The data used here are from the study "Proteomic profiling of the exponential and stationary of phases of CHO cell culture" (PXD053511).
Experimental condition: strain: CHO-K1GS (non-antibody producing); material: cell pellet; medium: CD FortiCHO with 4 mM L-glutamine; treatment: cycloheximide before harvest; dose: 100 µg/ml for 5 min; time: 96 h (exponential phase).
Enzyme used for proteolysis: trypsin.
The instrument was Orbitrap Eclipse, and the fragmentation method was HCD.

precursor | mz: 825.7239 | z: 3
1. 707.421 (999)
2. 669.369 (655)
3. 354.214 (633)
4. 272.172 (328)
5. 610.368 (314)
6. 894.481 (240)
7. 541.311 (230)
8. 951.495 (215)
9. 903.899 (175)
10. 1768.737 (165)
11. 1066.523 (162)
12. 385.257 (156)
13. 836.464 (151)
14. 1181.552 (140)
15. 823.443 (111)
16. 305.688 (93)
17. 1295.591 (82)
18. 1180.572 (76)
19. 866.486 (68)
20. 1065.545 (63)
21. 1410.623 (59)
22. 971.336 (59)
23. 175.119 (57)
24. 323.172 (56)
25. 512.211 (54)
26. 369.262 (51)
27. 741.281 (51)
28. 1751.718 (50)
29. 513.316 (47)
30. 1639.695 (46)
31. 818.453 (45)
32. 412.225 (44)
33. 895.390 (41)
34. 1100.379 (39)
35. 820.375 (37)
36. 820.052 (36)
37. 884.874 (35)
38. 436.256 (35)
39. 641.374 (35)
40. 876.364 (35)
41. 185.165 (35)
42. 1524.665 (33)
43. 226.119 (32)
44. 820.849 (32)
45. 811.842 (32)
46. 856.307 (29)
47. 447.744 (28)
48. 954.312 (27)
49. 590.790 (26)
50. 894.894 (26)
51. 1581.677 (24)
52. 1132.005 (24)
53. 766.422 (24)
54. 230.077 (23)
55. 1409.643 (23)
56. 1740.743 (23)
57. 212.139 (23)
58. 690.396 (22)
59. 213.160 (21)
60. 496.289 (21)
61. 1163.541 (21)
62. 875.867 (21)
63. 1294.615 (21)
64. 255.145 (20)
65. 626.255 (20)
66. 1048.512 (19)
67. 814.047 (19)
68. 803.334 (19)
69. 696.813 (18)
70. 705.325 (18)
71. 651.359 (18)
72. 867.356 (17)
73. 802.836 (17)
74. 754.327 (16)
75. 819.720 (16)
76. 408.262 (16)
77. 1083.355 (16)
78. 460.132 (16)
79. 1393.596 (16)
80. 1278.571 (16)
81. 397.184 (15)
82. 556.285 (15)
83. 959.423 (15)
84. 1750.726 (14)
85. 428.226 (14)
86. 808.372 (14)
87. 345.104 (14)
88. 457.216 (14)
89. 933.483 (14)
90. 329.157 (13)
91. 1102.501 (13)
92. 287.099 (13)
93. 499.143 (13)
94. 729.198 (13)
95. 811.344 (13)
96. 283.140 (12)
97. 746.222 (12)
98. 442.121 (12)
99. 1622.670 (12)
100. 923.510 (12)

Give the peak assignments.
* 175.119 = y1
* 185.165 = a2
* 213.160 = b2
* 226.119 = internal QP
* 230.077 = internal ND
* 255.145 = y2-NH3
* 272.172 = y2
* 283.140 = internal QPG
* 287.099 = internal GND
* 305.688 = y5^2
* 323.172 = internal PPQ
* 329.157 = internal RGD
* 345.104 = internal DND
* 354.214 = y6^2
* 369.262 = b3
* 385.257 = y3
* 397.184 = internal PGAGN
* 412.225 = b8^2
* 428.226 = internal VRGD
* 436.256 = internal PPQL
* 447.744 = b9^2
* 457.216 = internal RGDQ
* 460.132 = internal DNDD
* 496.289 = y4-NH3
* 512.211 = internal PGAGND
* 513.316 = y4
* 541.311 = b5
* 590.790 = b12^2
* 610.368 = y5
* 641.374 = a6
* 651.359 = b6-H2O
* 669.369 = b6
* 690.396 = y6-NH3
* 696.813 = b14-NH3^2
* 705.325 = b14^2
* 707.421 = y6
* 754.327 = b15-NH3^2
* 766.422 = b7
* 811.344 = b16-H2O^2
* 811.842 = b16-NH3^2
* 818.453 = y7-H2O
* 819.720 = precursor-H2O^3
* 820.052 = precursor-NH3^3
* 823.443 = b8
* 836.464 = y7
* 866.486 = a9
* 875.867 = b17-H2O^2
* 876.364 = b17-NH3^2
* 884.874 = b17^2
* 894.481 = b9
* 894.894 = y17-H2O^2
* 895.390 = y17-NH3^2
* 903.899 = y17^2
* 923.510 = a10
* 933.483 = b10-H2O
* 951.495 = b10
* 959.423 = y18-NH3^2
* 1048.512 = b11-NH3
* 1065.545 = b11
* 1066.523 = y9
* 1102.501 = b21^2
* 1132.005 = y21^2
* 1163.541 = b12-NH3
* 1180.572 = b12
* 1181.552 = y10
* 1278.571 = y11-NH3
* 1294.615 = b13
* 1295.591 = y11
* 1393.596 = y12-NH3
* 1409.643 = b14
* 1410.623 = y12
* 1524.665 = b15
* 1581.677 = y14
* 1622.670 = b16-NH3
* 1639.695 = b16
* 1740.743 = a17
* 1750.726 = b17-H2O
* 1751.718 = b17-NH3
* 1768.737 = b17

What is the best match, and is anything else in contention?
1. IVRGDQPGAGNDNDDDEPPQLPR | near certain